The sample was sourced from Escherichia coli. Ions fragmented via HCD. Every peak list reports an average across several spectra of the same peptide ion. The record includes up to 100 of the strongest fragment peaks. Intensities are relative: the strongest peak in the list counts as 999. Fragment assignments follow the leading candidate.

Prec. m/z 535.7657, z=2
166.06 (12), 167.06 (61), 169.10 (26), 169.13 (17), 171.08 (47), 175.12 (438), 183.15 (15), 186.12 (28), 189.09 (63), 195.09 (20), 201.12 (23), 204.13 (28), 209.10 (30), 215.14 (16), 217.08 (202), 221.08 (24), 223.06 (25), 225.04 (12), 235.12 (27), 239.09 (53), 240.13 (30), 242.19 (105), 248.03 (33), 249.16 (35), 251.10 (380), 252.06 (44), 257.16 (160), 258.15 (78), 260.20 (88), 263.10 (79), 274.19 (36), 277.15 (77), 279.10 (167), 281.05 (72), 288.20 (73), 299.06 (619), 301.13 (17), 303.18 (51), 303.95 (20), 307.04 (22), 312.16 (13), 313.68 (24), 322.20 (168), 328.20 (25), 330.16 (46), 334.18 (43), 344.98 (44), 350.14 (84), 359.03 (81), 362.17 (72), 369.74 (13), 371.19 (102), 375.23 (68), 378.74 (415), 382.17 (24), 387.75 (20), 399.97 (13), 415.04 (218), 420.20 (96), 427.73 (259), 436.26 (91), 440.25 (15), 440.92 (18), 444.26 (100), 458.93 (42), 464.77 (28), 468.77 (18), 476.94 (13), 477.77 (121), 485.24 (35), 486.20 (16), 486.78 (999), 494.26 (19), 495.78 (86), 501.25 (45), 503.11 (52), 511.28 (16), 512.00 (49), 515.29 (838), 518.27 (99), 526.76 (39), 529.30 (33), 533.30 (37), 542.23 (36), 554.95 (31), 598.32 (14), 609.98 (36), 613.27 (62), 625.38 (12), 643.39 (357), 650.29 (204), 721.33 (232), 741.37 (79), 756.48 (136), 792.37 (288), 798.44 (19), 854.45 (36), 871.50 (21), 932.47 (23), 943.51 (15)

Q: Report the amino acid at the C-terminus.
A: It is arginine (R).

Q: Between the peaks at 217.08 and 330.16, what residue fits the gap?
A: The gap amounts to 113.08; the matching residue is leucine or isoleucine (L/I) at residue mass 113.08.

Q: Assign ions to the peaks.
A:
175.12: y1
189.09: a2
201.12: SL internal
217.08: b2
242.19: LK internal
288.20: y2
312.16: b3-H2O
322.20: y6-H3PO4^2
330.16: b3
371.19: y6^2
375.23: y3
378.74: y7-H3PO4^2
427.73: y7^2
436.26: y8-H3PO4^2
440.25: b4-H2O
444.26: y4-H3PO4
485.24: y8^2
486.78: precursor-H3PO4^2
511.28: b5-H2O
515.29: y5-H3PO4
526.76: precursor-H2O^2
529.30: b5
542.23: y4
598.32: b6-H3PO4
613.27: y5
643.39: y6-H3PO4
741.37: y6
756.48: y7-H3PO4
798.44: b8-H3PO4
854.45: y7
871.50: y8-H3PO4

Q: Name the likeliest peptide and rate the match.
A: TDLKAS[Phospho]SLR
Confidence: confident
Competing matches: none found

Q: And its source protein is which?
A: Deoxyribose-phosphate aldolase (deoC, P0A6L0), residues 2 to 10.

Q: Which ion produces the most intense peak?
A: The ion precursor-H3PO4^2 gives the peak at m/z 486.78; it corresponds to the whole peptide after loss of phosphoric acid.